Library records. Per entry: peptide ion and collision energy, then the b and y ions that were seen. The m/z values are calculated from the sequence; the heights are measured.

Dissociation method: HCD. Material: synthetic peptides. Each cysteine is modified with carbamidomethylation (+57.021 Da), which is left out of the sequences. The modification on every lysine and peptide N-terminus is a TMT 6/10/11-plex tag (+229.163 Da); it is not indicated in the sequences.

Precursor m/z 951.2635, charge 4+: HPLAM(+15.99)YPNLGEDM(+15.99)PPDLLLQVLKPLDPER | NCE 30
175.119  136 y1
324.705  182 b4(2+)
367.229  318 b1
398.223  545 b5(2+)
401.214  1000 y3
479.755  273 b6(2+)
577.366  91 b3
585.302  409 b8(2+)
641.844  273 b9(2+)
648.403  182 b4
670.355  91 b10(2+)
691.415  364 y16(3+)
712.427  45 y10(2+)
726.378  364 y6
734.876  45 b11(2+)
768.969  45 y11(2+)
792.390  273 b12(2+)
795.438  318 b5
865.908  136 b13(2+)
882.053  91 y13(2+)
916.500  45 y22(3+)
948.851  91 y23(3+)
958.502  591 b6
988.093  273 y15(2+)
1036.620  955 y16(2+)
1083.636  91 y7
1110.137  136 y17(2+)
1113.591  91 y27(3+)
1167.651  136 y18(2+)
1169.598  136 b8
1196.720  45 y8
1232.172  45 y19(2+)
1260.683  227 y20(2+)
1282.682  91 b9

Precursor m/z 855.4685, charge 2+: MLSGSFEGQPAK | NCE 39
361.211  770 b1
376.276  580 y1
447.313  90 y2
474.295  330 b2
544.366  1000 y3
561.327  180 b3
618.348  120 b4
672.424  30 y4
705.380  190 b5
729.446  160 y5
852.449  90 b6
858.488  40 y6
981.491  120 b7
1005.557  40 y7
1038.513  100 b8
1092.589  20 y8
1149.610  30 y9
1166.571  170 b9
1236.642  40 y10
1334.661  20 b11
1349.726  30 y11

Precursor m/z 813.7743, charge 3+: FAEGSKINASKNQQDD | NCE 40
134.045  70 y1
249.072  100 y2
377.130  40 y3
377.239  1000 b1
448.276  530 b2
539.818  450 b6(2+)
577.318  550 b3
596.361  180 b7(2+)
634.340  210 b4
653.382  400 b8(2+)
688.901  140 b9(2+)
721.372  180 b5
732.417  140 b10(2+)
903.492  90 y12(2+)
932.002  80 y13(2+)
976.490  110 y6
996.524  90 y14(2+)
1032.042  60 y15(2+)
1063.522  240 y7
1078.630  120 b6
1134.559  260 y8
1191.714  90 b7
1248.602  180 y9
1361.686  60 y10

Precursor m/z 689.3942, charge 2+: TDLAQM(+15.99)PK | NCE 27
331.218  230 b1
376.276  70 y1
446.245  1000 b2
473.328  960 y2
559.329  320 b3
620.364  210 y3
630.366  380 b4
748.422  160 y4
758.425  310 b5
819.460  170 y5
905.460  370 b6
932.544  320 y6
1047.571  80 y7

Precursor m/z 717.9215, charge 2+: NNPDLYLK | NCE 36
344.213  730 b1
376.276  1000 y1
458.256  670 b2
489.360  470 y2
652.423  410 y3
670.336  580 b4
765.507  490 y4
783.420  330 b5
946.483  440 b6
977.587  710 y6
1059.567  170 b7
1091.630  130 y7